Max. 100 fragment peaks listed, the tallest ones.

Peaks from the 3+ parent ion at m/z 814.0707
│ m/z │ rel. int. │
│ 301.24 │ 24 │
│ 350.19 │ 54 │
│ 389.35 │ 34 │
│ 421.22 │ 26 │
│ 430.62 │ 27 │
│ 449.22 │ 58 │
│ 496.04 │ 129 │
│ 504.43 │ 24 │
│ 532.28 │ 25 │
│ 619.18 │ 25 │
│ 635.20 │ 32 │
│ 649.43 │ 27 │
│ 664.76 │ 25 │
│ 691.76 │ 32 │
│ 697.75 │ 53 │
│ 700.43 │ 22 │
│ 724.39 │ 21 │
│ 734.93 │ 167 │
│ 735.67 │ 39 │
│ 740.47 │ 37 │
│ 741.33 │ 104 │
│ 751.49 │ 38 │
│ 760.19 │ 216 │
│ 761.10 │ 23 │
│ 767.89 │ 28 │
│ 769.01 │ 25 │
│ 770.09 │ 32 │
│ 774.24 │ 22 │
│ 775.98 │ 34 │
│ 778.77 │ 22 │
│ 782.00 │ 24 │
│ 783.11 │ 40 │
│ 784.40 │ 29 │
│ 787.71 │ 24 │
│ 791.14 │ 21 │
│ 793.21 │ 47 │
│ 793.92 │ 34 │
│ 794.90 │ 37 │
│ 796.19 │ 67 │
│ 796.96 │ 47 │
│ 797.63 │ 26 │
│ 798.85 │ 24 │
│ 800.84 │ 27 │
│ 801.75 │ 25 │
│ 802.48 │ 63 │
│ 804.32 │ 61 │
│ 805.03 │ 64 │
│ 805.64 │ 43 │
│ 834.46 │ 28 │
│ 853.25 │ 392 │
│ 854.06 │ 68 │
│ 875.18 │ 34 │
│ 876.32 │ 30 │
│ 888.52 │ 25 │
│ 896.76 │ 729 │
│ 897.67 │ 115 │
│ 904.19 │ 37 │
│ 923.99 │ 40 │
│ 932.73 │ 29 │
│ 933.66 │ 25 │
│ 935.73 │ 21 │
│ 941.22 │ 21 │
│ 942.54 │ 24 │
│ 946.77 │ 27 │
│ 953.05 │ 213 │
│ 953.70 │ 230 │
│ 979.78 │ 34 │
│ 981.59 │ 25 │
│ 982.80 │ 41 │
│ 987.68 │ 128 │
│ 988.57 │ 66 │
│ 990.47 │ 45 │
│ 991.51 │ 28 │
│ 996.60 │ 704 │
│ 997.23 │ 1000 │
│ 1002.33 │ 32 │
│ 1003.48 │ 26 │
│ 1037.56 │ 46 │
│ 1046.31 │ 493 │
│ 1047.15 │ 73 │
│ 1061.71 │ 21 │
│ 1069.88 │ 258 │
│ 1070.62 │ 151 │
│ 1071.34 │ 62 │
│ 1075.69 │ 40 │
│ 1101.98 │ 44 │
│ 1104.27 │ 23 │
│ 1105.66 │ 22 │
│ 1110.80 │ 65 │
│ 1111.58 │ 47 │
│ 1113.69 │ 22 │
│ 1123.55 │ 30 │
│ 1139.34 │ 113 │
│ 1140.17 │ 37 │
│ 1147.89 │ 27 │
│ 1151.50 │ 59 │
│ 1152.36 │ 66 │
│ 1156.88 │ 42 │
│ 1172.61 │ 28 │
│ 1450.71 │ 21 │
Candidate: YGEVSLSGEHIYDRPFLWGSK - 0.99
Chemical formula: C113H162N28O33; Calculated monoisotopic mass: 2439.1859 Da; Matched intensity: 44%; Backbone bonds with an ion: 11 of 20; Observed mass: 2439.190 Da; Residues the ladder does not order: G2-E3, G8-E9, H10-I11, P15-K21
Peak assignments:
350.19 b3
449.22 b4
496.04 y8²⁺
649.43 b6
734.93 y19-H2O³⁺
760.19 y12²⁺
834.46 y7
853.25 y14²⁺
896.76 y15²⁺
953.05 y16²⁺
987.68 y17-H2O²⁺
990.47 y8
991.51 y8+i
996.60 y17²⁺
1046.31 y18²⁺
1105.66 y9
1139.34 y20²⁺
1172.61 b11
1450.71 b13

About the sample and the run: The study's record names Bathymodiolus thermophilus and Bathymodiolus azoricus. Conditions of this sample: material: gill tissue. Cleavage enzyme: trypsin. Fragment tolerance: 0.5 m/z.